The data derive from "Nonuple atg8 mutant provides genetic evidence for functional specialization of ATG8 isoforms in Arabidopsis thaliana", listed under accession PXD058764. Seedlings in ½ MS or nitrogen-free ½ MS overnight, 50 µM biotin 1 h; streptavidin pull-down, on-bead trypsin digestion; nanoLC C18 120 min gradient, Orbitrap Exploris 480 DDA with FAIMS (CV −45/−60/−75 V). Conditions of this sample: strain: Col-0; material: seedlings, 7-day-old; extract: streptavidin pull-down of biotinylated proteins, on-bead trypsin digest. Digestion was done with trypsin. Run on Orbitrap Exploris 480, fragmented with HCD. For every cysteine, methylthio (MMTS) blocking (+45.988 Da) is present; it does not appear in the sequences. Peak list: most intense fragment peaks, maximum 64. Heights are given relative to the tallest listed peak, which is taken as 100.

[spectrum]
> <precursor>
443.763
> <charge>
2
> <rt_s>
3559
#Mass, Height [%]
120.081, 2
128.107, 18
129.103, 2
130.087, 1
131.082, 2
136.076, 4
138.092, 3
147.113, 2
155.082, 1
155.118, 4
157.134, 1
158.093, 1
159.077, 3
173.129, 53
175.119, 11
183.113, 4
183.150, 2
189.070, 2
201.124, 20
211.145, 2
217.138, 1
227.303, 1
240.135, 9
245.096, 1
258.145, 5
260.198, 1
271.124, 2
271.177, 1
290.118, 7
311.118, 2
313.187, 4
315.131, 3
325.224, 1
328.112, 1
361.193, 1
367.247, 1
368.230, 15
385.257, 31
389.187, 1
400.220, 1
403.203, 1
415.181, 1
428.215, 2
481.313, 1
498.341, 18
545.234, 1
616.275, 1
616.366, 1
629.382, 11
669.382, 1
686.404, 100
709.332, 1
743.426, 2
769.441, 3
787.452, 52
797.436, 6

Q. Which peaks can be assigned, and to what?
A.
mz,ion
131.08,TG-CO internal
158.09,y1-NH3
159.08,TG internal
173.13,a2
175.12,y1
183.11,b2-H2O
183.15,IP-CO internal
189.07,GM internal
201.12,b2
211.15,IP internal
240.14,b3-H2O
258.15,b3
271.18,y2-NH3
290.12,TGM internal
361.19,a4
367.25,y3-H2O
368.23,y3-NH3
385.26,y3
389.19,b4
403.20,TGMI internal
481.31,y4-NH3
498.34,y4
629.38,y5
669.38,y6-NH3
686.40,y6
769.44,y7-H2O
787.45,y7

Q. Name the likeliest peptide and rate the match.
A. VTGMIPLR
Match confidence: almost certain, 99%
Not ruled out: none close